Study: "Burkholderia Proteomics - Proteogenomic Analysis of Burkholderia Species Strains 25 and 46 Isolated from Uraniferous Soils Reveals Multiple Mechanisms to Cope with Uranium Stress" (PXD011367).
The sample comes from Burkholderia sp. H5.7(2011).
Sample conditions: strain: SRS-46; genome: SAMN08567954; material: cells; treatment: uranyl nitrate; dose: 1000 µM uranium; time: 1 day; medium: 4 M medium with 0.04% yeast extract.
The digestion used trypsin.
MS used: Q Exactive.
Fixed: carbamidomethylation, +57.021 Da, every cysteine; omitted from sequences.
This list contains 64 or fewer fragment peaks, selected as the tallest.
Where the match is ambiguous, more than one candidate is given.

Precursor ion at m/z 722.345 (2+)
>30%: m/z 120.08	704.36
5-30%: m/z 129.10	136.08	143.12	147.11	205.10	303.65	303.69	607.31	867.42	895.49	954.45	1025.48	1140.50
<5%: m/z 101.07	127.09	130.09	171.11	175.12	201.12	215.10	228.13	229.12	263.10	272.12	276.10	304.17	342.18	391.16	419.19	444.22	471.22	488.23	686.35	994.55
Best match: FGVDASYPPFESK
Assignment confidence: 99%
Mods: none
Calculated monoisotopic mass: 1442.6718 Da
Intensity explained: 73%
Cleavages seen: 8 of 12
Observed mass: 1442.675 Da
Residues whose order the peaks leave open: F1-G2, P9-S12
Identified fragments:
mz,ion
704.36,y(6)
120.08,F immonium
205.10,b(2)
129.10,y(1)-H2O
867.42,y(7)
1140.50,y(10)
954.45,y(8)
147.11,y(1)
1025.48,y(9)
136.08,Y immonium
607.31,y(5)
686.35,y(6)-H2O
215.10,internal VD
130.09,y(1)-NH3
419.19,b(4)
272.12,internal GVD
342.18,internal PPF
471.22,internal PPFE
304.17,b(3)